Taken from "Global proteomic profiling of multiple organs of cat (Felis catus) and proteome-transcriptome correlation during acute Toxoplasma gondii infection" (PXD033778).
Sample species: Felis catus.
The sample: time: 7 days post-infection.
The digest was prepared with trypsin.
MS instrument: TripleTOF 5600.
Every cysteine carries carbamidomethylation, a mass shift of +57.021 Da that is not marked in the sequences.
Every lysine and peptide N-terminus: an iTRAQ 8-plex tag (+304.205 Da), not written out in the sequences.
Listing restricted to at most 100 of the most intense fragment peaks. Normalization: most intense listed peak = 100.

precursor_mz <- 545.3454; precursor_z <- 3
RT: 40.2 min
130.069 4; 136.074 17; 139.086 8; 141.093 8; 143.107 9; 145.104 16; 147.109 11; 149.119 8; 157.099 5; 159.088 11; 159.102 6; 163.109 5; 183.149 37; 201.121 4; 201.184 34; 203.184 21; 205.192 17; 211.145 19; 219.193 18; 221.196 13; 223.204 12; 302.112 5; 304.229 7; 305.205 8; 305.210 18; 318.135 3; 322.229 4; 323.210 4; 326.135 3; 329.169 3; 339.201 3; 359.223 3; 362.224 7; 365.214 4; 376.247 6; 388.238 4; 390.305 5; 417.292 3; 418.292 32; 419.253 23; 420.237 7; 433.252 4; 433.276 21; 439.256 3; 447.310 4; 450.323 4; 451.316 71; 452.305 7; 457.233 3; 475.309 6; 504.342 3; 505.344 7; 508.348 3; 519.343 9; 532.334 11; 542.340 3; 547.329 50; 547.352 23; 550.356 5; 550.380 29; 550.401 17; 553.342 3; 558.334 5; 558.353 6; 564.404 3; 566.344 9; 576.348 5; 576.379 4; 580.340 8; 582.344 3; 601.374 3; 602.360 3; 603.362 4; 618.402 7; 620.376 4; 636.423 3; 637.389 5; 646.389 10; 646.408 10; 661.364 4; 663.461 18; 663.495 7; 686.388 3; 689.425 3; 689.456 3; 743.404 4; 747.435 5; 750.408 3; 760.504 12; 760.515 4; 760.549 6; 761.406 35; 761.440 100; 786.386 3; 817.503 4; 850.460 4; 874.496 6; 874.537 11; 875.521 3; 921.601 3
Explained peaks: 761.440 (b4), 451.316 (y1), 547.329 (b2), 418.292 (b1), 550.380 (y2), 305.210 (cleaved tag), 663.461 (y3), 646.408 (b3), 519.343 (a2), 618.402 (a3), 874.496 (b5), 390.305 (a1), 760.515 (y4), 743.404 (b4-18)
Best match: LEVDIPLVK (prob. 99%)
Modifications: only the fixed ones; Monoisotopic mass: 1633.0276 Da; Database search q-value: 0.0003; Protein: Eukaryotic translation initiation factor 4 gamma 2 (EIF4G2, A0ABI7YNH9); Residues: 632-640; Species: Felis catus; Neutral mass: 1633.014 Da